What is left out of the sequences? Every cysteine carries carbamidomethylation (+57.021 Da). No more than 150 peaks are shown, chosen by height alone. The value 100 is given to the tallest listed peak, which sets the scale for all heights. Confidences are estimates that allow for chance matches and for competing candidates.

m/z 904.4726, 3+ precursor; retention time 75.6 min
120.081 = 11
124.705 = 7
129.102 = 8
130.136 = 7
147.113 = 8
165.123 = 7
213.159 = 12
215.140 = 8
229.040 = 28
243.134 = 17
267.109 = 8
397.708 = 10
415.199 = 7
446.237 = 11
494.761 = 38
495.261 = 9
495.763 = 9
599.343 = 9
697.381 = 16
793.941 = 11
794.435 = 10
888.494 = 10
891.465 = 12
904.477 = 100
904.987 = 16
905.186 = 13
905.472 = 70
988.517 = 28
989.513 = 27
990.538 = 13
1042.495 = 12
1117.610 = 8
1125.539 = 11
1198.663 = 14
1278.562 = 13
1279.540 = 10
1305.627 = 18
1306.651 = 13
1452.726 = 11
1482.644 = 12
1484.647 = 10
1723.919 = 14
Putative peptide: AGWVDNTRPQPPPPPLPPPPEAQPR
ID confidence: tentative
Neutral mass: 2710.396 Da
What each peak is:
y7²⁺	397.71
y8	891.47
y8²⁺	446.24
y9	988.52
y9²⁺	494.76
y11	1198.66
y15²⁺	793.94
b10	1125.54
b16	1723.92
y9²⁺+i	495.26
y9²⁺+2i	495.76
y9+i	989.51

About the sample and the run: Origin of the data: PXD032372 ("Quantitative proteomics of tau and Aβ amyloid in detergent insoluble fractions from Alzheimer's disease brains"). Sample: Homo sapiens. Experimental condition: material: frontal cortex; clinical group: Alzheimer's disease. The protease used was trypsin. Acquisition details: instrument Orbitrap Eclipse, fragmentation HCD.